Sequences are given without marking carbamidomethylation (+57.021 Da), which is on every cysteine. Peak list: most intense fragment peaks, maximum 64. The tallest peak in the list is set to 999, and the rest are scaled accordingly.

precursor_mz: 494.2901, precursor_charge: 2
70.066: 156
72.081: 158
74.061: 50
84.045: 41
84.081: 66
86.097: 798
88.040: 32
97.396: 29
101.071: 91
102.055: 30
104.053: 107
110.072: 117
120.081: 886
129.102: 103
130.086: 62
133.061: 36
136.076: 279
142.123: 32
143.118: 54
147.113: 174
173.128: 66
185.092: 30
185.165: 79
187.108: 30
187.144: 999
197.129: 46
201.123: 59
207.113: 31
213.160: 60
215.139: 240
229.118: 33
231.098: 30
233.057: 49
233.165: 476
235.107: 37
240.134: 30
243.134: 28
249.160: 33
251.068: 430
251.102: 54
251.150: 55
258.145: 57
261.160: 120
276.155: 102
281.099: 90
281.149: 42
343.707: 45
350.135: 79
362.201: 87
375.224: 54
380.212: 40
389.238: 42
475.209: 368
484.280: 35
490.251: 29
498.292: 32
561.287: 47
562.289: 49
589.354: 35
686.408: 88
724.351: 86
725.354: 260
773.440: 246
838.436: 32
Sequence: TISPSLLEK [confident]
Intensity explained: 41%
Bond coverage: 6 of 8
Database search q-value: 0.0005
Taxon: Porites lobata
Interpreted peaks: imm P = 70.066, a1 = 74.061, imm E-H2O = 84.045, imm K-NH3 = 84.081, imm L/I = 86.097, imm E = 102.055, y1-H2O = 129.102, y1-NH3 = 130.086, y1 = 147.113, a2 = 187.144, b2-H2O = 197.129, b2 = 215.139, y2-H2O = 258.145, y2 = 276.155, y6^2 = 343.707, y3 = 389.238, y5 = 589.354, y6 = 686.408, y7 = 773.440

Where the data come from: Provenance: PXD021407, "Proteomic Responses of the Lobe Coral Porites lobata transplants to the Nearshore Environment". Sample from Porites lobata. Reciprocal transplant experiment with lobe coral colonies from a polluted nearshore site and a less polluted offshore site, testing whether the populations are locally adapted. Fragments of three colonies per population were back- or cross-transplanted for 30 days (4 origin-by-site treatments) and the coral host proteome was compared. Conditions of this sample: material: coral fragment; extract: host S9 post-mitochondrial protein fraction, tryptic digest. Proteolysis: trypsin. Mass spectrometer: Q Exactive. Fragmentation method: HCD.